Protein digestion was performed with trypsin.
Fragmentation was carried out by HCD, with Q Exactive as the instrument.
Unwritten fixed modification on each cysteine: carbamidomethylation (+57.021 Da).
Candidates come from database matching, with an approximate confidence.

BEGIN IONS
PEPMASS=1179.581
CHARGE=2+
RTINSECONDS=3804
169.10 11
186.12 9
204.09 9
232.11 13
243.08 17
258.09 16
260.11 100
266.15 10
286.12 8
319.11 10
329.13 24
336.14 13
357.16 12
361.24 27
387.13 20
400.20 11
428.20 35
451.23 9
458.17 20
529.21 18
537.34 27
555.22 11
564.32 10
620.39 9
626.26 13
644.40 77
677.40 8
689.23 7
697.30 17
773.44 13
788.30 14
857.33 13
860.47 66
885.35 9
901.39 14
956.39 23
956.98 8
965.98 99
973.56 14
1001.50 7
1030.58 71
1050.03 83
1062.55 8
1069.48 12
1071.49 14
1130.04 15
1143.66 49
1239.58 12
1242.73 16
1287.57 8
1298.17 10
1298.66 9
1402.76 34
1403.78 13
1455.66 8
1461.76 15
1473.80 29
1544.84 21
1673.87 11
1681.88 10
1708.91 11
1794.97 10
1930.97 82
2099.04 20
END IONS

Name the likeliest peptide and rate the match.
1. VCPAPCEAACVLGISEPSVTIK: firm, 99%

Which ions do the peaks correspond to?
169.10 [int(PA)]; 232.11 [a2]; 258.09 [int(CP)]; 260.11 [b2]; 266.15 [int(PAP)]; 329.13 [int(CPA)]; 357.16 [b3]; 361.24 [y3]; 387.13 [int(PCE)]; 400.20 [a4]; 428.20 [b4]; 458.17 [int(APCE)]; 529.21 [int(PCEAA)]; 555.22 [int(PAPCE)]; 626.26 [int(PAPCEA)]; 644.40 [y6]; 689.23 [int(PCEAAC)]; 773.44 [y7]; 860.47 [y8]; 885.35 [b8]; 956.39 [b9]; 956.98 [y18-H2O 2+]; 965.98 [y18 2+]; 973.56 [y9]; 1001.50 [y19 2+]; 1030.58 [y10]; 1050.03 [y20 2+]; 1130.04 [y21 2+]; 1143.66 [y11]; 1242.73 [y12]; 1402.76 [y13]; 1473.80 [y14]; 1544.84 [y15]; 1673.87 [y16]; 1930.97 [y18]; 2099.04 [y20]

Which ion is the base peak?
m/z 260.11 is labelled b2, which refers to the first 2 residues (VC), charge 1+.